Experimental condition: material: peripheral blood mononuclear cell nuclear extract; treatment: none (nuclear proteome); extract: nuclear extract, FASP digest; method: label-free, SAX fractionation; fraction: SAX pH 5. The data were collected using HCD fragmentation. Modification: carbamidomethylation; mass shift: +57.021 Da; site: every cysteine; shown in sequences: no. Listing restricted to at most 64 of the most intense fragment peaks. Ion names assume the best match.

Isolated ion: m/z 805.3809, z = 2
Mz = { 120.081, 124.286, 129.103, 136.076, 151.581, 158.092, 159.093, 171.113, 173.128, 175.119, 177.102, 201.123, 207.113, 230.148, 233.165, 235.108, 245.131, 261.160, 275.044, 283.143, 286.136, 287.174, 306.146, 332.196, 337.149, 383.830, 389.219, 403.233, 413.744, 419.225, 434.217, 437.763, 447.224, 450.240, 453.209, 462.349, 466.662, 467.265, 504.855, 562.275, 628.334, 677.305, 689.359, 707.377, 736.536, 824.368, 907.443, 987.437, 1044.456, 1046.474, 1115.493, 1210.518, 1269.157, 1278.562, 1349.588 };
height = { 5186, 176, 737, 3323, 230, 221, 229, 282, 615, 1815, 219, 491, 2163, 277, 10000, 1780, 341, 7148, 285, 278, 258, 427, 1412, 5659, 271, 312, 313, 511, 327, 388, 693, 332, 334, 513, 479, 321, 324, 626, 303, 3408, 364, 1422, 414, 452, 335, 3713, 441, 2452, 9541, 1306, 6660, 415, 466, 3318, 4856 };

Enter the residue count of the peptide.
13 residues long.

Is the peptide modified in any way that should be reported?
Modifications to report: none.

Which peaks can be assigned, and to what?
120.081 [F immonium]; 136.076 [Y immonium]; 158.092 [y1-17]; 175.119 [y1]; 207.113 [internal AY-28]; 233.165 [a2]; 235.108 [internal AY]; 261.160 [b2]; 306.146 [internal AYA]; 332.196 [b3]; 419.225 [internal IAYA]; 434.217 [y3]; 562.275 [y4]; 677.305 [y5]; 824.368 [y6]; 987.437 [y7]; 1044.456 [y8]; 1115.493 [y9]; 1278.562 [y10]; 1349.588 [y11]

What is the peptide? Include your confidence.
FIAYAGYFDQQMR
Posterior probability: 99%